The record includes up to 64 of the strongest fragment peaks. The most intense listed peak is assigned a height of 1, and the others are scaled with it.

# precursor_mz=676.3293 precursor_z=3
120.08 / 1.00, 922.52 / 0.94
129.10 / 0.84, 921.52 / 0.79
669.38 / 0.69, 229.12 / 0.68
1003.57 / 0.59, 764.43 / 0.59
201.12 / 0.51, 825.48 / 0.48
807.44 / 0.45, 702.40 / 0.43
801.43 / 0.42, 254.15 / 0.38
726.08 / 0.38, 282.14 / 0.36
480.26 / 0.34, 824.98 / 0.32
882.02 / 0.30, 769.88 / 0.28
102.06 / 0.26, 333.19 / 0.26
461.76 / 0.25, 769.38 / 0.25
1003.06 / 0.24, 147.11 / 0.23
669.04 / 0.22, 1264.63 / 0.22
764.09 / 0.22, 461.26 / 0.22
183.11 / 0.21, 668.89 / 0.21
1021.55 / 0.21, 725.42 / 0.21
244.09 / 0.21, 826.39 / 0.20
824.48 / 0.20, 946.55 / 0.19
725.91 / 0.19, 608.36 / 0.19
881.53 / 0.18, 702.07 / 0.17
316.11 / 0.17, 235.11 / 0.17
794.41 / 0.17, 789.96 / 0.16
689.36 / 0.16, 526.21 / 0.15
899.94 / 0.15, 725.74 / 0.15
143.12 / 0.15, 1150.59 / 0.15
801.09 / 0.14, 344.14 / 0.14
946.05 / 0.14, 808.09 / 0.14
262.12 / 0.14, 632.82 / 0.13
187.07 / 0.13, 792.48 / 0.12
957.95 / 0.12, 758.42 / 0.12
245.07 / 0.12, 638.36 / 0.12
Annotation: 147.11 -> y1, 333.19 -> y2, 480.26 -> y3, 608.36 -> y4, 792.48 -> y6, 1021.55 -> y8, 1150.59 -> y9, 1264.63 -> y10, 632.82 -> y10^2, 689.36 -> y11^2, 769.38 -> y13^2, 826.39 -> y14^2, 899.94 -> y15^2, 229.12 -> b2, 129.10 -> y1-H2O, 201.12 -> a2, 102.06 -> imm. E, 120.08 -> imm. F, 769.88 -> y13^2+i
ID: LDFNGCLNENDALKFWK (confident, 99%)
Molecular formula: C92H135N23O27S
Calculated mass: 2025.9618 Da
Mass error: +2.1 ppm
Share of listed intensity explained: 33%
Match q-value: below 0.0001
Source protein: Enolase C-terminal domain-containing protein (Amuc_1816, B2UN23)
Residues: 147-163
Taxon: Akkermansia muciniphila
Observed mass: 2025.966 Da

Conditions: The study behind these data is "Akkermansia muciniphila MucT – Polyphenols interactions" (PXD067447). Biological source: Akkermansia muciniphila ATCC BAA-835. Digested with trypsin. Run on Orbitrap Exploris 480, fragmented with HCD.